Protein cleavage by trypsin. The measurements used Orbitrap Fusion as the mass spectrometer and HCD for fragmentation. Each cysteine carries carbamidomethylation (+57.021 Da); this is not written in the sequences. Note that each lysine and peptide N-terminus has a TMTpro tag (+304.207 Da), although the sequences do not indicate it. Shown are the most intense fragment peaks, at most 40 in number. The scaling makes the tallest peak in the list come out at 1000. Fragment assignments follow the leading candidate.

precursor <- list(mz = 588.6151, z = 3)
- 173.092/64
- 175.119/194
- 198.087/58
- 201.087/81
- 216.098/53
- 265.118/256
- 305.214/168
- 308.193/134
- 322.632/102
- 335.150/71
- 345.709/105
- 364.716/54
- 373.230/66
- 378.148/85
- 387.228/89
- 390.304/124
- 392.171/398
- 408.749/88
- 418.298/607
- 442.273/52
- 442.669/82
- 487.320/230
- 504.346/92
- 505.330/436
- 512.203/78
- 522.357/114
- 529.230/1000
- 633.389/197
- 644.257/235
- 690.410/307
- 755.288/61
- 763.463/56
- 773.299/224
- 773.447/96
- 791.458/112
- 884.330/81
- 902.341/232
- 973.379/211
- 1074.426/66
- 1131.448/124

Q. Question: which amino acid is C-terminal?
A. Arginine, R.

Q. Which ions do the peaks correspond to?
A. 173.092: int TA, 175.119: y1, 198.087: int SQ-H2O, 201.087: int AE, 216.098: int SQ, 265.118: y4++, 305.214: intact tag, 322.632: y5++, 335.150: y2, 378.148: y6-H2O++, 390.304: a1, 392.171: y3, 418.298: b1, 442.669: y7-H2O++, 487.320: b2-H2O, 505.330: b2, 512.203: y4-NH3, 529.230: y4, 633.389: b3, 644.257: y5, 690.410: b4, 755.288: y6-H2O, 763.463: a5, 773.299: y6, 773.447: b5-H2O, 791.458: b5, 884.330: y7-H2O, 902.341: y7, 973.379: y8, 1074.426: y9, 1131.448: y10

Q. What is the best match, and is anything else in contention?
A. LSQGTAEEDHGCR
Probability correct: 99%

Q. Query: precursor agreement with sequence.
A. Theory gives m/z 588.6149; the error is then +0.3 ppm.